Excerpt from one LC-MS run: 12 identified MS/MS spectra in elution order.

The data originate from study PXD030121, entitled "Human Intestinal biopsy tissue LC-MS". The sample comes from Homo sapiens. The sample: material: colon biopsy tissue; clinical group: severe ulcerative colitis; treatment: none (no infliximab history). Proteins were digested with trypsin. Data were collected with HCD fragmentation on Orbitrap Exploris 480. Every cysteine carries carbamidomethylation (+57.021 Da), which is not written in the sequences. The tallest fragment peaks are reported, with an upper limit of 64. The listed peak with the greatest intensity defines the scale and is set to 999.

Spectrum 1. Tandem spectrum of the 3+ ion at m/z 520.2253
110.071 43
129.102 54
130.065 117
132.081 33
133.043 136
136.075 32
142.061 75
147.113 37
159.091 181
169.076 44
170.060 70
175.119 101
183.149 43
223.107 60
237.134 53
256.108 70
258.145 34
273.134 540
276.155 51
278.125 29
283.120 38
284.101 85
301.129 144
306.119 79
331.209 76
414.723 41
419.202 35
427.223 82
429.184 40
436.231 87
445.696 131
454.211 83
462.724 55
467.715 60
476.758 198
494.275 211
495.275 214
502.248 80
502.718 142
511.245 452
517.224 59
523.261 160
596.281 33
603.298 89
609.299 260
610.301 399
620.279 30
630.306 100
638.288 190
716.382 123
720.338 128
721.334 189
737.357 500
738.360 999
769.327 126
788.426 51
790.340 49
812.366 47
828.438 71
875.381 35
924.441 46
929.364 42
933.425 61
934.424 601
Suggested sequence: DKESGICMDSGGFR (fairly high)
Precursor error: -0.7 ppm
Cleavages seen: 7 of 13
Source protein: Secernin-2 (SCRN2, Q96FV2)
Protein's organism: Homo sapiens
Identified fragments: y6 638.288 | y5 523.261 | imm(C(cam)) 133.043 | y7 769.327 | y1 175.119 | b6 630.306 | y4 436.231 | b5 517.224 | b7 790.340 | y8 929.364 | y4-NH3 419.202 | y6-H2O 620.279
Probable co-eluting peptide: NWQDYGVR (2+), giving b2 301.129 | y3 331.209 | b3 429.184 | y4 494.275 | y5 609.299 | y6 737.357

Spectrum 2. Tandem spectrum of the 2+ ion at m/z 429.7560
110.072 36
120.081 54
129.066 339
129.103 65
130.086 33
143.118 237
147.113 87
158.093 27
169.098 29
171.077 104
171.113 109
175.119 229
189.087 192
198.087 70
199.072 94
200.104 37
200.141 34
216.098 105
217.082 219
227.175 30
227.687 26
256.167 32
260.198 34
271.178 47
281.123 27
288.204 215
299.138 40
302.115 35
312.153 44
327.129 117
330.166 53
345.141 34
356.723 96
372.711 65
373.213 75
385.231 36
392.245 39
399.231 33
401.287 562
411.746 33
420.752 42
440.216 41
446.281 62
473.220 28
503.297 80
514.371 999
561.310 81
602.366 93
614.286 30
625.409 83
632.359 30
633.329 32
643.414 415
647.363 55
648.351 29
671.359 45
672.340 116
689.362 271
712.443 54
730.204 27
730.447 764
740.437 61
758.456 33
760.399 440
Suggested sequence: GASEIILR (high)
Precursor error: +0.4 ppm
Cleavages seen: 6 of 7
Source protein: Plasma membrane calcium-transporting ATPase 4 (ATP2B4, P23634)
Protein's organism: Homo sapiens
Identified fragments: y4 514.371 | y6 730.447 | y3 401.287 | y5 643.414 | b2 129.066 | y1 175.119 | int(SE) 217.082 | y2 288.204 | int(SE-CO) 189.087 | b4-H2O 327.129 | b3 216.098 | y6-H2O²⁺ 356.723 | int(SE-H2O) 199.072 | y5-H2O 625.409 | b3-H2O 198.087 | y6-H2O 712.443 | int(SEI) 330.166 | y2-NH3 271.178 | int(SEI-H2O) 312.153 | precursor-H2O²⁺ 420.752 | b5-H2O 440.216 | b4 345.141 | int(II) 227.175 | y1-NH3 158.093

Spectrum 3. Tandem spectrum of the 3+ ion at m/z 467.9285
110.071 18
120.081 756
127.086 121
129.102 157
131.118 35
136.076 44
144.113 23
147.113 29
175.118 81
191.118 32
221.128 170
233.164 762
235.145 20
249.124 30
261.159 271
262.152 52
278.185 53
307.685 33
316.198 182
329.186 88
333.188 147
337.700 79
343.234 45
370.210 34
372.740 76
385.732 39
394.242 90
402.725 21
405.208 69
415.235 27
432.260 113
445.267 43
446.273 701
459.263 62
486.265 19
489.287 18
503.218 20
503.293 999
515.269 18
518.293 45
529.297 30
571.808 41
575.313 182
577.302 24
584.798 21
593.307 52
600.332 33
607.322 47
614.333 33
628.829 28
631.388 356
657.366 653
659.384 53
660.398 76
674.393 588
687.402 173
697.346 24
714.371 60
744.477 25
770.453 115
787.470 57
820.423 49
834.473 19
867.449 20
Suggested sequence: KSELAANLGLTER (fairly high)
Precursor error: +0.9 ppm
Cleavages seen: 7 of 12
Source protein: Homeobox protein CDX-1 (CDX1, P47902)
Protein's organism: Homo sapiens
Identified fragments: y5 575.313 | y1 175.118 | y3 405.208 | b7 714.371 | y4 518.293 | b12²⁺ 614.333 | b6 600.332 | b5 529.297 | y12-NH3²⁺ 628.829 | b7-NH3 697.346 | b9-NH3 867.449

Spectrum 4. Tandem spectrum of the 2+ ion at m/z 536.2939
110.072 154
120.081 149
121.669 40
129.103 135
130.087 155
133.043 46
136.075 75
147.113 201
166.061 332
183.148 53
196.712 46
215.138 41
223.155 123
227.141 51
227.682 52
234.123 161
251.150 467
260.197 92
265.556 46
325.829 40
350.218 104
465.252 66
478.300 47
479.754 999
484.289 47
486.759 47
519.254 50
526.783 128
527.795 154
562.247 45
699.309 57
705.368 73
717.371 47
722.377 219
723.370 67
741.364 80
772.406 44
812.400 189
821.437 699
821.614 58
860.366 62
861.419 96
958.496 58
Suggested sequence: IHVDEFALK (high)
Precursor error: -2.6 ppm
Cleavages seen: 8 of 8
Source protein: Phospholipid-transporting ATPase IF (ATP11B, Q9Y2G3)
Protein's organism: Homo sapiens
Identified fragments: y8²⁺ 479.754 | y7 821.437 | b2 251.150 | y6 722.377 | y1 147.113 | b7 812.400 | y1-NH3 130.087 | imm(H) 110.072 | imm(F) 120.081 | y1-H2O 129.103 | a2 223.155 | b3 350.218 | y2 260.197 | b6 741.364 | b4 465.252 | y8 958.496 | y4 478.300

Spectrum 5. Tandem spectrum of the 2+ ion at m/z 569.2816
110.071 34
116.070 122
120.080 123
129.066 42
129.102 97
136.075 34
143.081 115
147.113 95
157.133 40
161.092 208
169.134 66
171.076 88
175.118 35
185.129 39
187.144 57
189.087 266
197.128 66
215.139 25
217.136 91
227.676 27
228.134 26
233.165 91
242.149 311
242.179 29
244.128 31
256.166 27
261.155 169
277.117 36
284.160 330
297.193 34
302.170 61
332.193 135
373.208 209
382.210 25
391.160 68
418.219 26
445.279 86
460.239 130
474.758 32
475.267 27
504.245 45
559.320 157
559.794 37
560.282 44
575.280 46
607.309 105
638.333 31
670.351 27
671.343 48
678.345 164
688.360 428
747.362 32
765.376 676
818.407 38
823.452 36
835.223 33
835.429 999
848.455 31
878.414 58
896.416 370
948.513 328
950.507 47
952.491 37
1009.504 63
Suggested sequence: GALMSAFSPEK (high)
Precursor error: -4.3 ppm
Cleavages seen: 8 of 10
Source protein: Thromboxane-A synthase (TBXAS1, P24557)
Protein's organism: Homo sapiens
Identified fragments: y7 765.376 | y8 896.416 | b3 242.149 | y3 373.208 | y6 678.345 | y4 460.239 | imm(F) 120.080 | y5 607.309 | y1-H2O 129.102 | y1 147.113 | y9 1009.504 | y8-H2O 878.414 | precursor-H2O²⁺ 560.282 | b2 129.066

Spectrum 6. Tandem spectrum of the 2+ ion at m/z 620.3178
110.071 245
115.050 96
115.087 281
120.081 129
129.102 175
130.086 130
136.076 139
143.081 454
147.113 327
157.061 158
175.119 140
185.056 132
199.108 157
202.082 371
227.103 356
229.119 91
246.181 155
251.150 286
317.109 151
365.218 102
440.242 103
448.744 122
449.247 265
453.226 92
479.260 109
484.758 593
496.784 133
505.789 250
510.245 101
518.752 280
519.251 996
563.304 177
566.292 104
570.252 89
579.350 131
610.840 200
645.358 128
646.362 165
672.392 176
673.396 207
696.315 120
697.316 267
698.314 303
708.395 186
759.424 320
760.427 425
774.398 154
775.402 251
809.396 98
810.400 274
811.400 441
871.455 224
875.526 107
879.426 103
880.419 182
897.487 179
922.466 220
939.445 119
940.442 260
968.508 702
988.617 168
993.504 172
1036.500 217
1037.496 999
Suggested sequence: KATEPPPSQER (fairly high)
Precursor error: -3.6 ppm
Cleavages seen: 4 of 10
Source protein: Leukocyte immunoglobulin-like receptor subfamily B member 2 (LILRB2, Q8N423)
Protein's organism: Homo sapiens
Identified fragments: y4 519.251 | y7 810.400 | y1 175.119 | y8 939.445

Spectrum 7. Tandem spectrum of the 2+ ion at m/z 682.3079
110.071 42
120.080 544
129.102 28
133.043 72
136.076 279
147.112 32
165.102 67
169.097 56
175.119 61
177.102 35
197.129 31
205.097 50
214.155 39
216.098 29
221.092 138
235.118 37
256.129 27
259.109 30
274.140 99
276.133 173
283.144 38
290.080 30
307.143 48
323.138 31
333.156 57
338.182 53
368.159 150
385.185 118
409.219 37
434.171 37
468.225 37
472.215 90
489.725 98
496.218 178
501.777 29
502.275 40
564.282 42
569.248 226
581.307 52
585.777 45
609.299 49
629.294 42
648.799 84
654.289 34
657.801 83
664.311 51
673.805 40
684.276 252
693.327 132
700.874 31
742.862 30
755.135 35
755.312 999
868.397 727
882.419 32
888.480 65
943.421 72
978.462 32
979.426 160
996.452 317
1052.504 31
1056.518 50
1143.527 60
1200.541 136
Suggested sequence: YGFQIADCAYR (high)
Precursor error: -1.0 ppm
Cleavages seen: 10 of 10
Source protein: Immunoglobulin superfamily containing leucine-rich repeat protein (ISLR, O14498)
Protein's organism: Homo sapiens
Identified fragments: y6 755.312 | y7 868.397 | imm(F) 120.080 | y8 996.452 | imm(Y) 136.076 | y5 684.276 | y4 569.248 | b4 496.218 | int(FQ) 276.133 | y8-NH3 979.426 | b3 368.159 | b2 221.092 | y10 1200.541 | y8-H2O²⁺ 489.725 | imm(C(cam)) 133.043 | y1 175.119 | y9 1143.527 | int(GFQ) 333.156 | y2 338.182 | a5 581.307 | int(GF) 205.097 | b5 609.299 | a4 468.225 | y3 409.219 | int(GF-CO) 177.102

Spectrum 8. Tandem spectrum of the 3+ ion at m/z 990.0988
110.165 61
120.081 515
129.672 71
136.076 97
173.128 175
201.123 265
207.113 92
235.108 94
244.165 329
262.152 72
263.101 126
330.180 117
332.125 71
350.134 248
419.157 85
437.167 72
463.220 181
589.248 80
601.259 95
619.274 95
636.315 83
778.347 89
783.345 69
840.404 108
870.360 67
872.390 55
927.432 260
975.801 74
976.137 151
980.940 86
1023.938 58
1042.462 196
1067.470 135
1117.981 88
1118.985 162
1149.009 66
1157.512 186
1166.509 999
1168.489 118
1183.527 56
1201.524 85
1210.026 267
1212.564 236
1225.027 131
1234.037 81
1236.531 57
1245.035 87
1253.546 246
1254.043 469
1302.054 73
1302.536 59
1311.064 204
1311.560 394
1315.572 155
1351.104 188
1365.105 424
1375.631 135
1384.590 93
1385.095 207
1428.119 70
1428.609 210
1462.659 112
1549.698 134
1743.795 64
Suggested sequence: LSFDSSPTSSTDGHSSYGLDSGFCTISR (high)
Precursor error: -2.8 ppm
Cleavages seen: 19 of 27
Source protein: Cdc42 effector protein 1 (CDC42EP1, Q00587)
Protein's organism: Homo sapiens
Identified fragments: y22²⁺ 1166.509 | imm(F) 120.081 | y24²⁺+i 1254.043 | y25²⁺+i 1311.560 | y23²⁺ 1210.026 | b2 201.123 | y8 927.432 | int(SFD) 350.134 | y24²⁺ 1253.546 | y11 1212.564 | y27²⁺+i 1428.609 | y26²⁺+i 1385.095 | y25²⁺ 1311.064 | y9 1042.462 | y22-H2O²⁺ 1157.512 | b4 463.220 | a2 173.128 | y20²⁺ 1067.470 | y12 1375.631 | y14 1549.698 | int(FD) 263.101 | b3-H2O 330.180 | y13 1462.659 | y7 840.404 | imm(Y) 136.076 | b6-H2O 619.274 | int(SF) 235.108 | y26²⁺ 1384.590 | int(SF-CO) 207.113 | y21²⁺ 1117.981 | y24-NH3²⁺ 1245.035 | y23-NH3²⁺ 1201.524 | y5 636.315 | int(PTSSTD) 589.248 | y25-H2O²⁺ 1302.054 | int(SFDS) 437.167 | y2 262.152 | int(SFD-H2O) 332.125 | y27²⁺ 1428.119 | y16 1743.795 | y25-NH3²⁺ 1302.536 | y19²⁺ 1023.938 | y16²⁺ 872.390

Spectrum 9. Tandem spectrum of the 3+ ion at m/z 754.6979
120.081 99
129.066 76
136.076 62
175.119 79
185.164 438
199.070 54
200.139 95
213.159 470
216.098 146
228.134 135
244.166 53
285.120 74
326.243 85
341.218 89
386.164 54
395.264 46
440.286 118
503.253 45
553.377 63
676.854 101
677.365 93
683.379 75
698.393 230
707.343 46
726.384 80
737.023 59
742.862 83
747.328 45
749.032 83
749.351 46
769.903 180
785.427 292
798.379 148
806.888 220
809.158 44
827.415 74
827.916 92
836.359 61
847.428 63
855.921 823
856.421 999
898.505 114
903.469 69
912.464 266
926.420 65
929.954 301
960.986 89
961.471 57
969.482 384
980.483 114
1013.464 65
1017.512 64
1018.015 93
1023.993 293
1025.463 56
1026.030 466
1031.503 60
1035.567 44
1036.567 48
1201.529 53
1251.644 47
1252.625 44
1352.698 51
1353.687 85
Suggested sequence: TNSTFVQALVEHVKEECDR (high)
Precursor error: -1.2 ppm
Cleavages seen: 10 of 18
Source protein: Prosaposin (PSAP, P07602)
Protein's organism: Homo sapiens
Identified fragments: y14²⁺ 856.421 | y15²⁺ 929.954 | y17²⁺ 1023.993 | y13²⁺ 806.888 | y13-NH3²⁺ 798.379 | b2 216.098 | y16²⁺ 980.483 | imm(F) 120.081 | y12²⁺ 742.862 | precursor-NH3³⁺ 749.032 | y1 175.119 | b3-H2O 285.120 | y14-H2O²⁺ 847.428 | y6 836.359 | b2-NH3 199.070 | b4-H2O 386.164 | y9 1201.529 | y11²⁺ 707.343

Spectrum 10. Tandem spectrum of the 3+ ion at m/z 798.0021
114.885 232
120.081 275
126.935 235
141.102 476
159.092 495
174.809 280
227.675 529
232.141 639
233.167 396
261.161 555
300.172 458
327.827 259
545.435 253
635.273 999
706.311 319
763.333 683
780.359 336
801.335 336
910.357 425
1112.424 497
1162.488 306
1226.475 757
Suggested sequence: LWSSEDFSTLNSDM[+15.9949]GAGCWGR (fairly high)
Precursor error: -2.1 ppm
Cleavages seen: 7 of 20
Source protein: Galactocerebrosidase (GALC, P54803)
Protein's organism: Homo sapiens
Identified fragments: y5 635.273 | y11 1226.475 | y7 763.333 | y2 232.141 | y10 1112.424 | imm(W) 159.092 | b2 300.172 | y6 706.311 | imm(F) 120.081

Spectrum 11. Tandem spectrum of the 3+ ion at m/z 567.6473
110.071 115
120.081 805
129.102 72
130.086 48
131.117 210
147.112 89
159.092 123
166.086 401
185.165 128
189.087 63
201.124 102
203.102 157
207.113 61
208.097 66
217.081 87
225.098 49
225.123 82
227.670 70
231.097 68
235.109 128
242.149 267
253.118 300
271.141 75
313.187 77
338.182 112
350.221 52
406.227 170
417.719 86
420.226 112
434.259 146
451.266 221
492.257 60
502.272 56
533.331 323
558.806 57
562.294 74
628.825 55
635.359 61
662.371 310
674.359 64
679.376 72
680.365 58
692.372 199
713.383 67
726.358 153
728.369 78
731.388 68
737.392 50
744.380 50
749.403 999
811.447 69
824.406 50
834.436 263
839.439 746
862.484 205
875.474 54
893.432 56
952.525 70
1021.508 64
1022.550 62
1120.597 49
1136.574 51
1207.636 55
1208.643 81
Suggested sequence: ISHLPSGFLSEVSSLK (high)
Precursor error: +3.3 ppm
Cleavages seen: 10 of 15
Source protein: Toll-like receptor 8 (TLR8, Q9NR97)
Protein's organism: Homo sapiens
Identified fragments: y7 749.403 | imm(F) 120.081 | b8 839.439 | y5 533.331 | y6 662.371 | b4 451.266 | y8 862.484 | b7 692.372 | y4 434.259 | imm(H) 110.071 | b3 338.182 | b8²⁺ 420.226 | b2 201.124 | y1 147.112 | int(SE) 217.081 | y1-H2O 129.102 | b9 952.525 | a8 811.447 | y7-H2O 731.388 | b7-H2O 674.359 | int(SE-CO) 189.087 | y11-NH3 1136.574 | int(SH) 225.098 | y1-NH3 130.086

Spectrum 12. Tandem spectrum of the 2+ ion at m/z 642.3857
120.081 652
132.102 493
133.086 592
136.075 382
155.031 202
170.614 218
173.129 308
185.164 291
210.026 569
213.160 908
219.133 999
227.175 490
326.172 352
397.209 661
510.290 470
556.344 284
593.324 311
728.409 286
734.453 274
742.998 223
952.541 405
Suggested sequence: LVFPVPLDALSL (fairly high)
Precursor error: +2.5 ppm
Cleavages seen: 5 of 11
Identified fragments: y2 219.133 | b2 213.160 | imm(F) 120.081 | y1 132.102 | int(PLDAL) 510.290 | b9 952.541 | int(PLD) 326.172 | int(PVPLDA) 593.324 | a2 185.164 | y7 728.409 | b5 556.344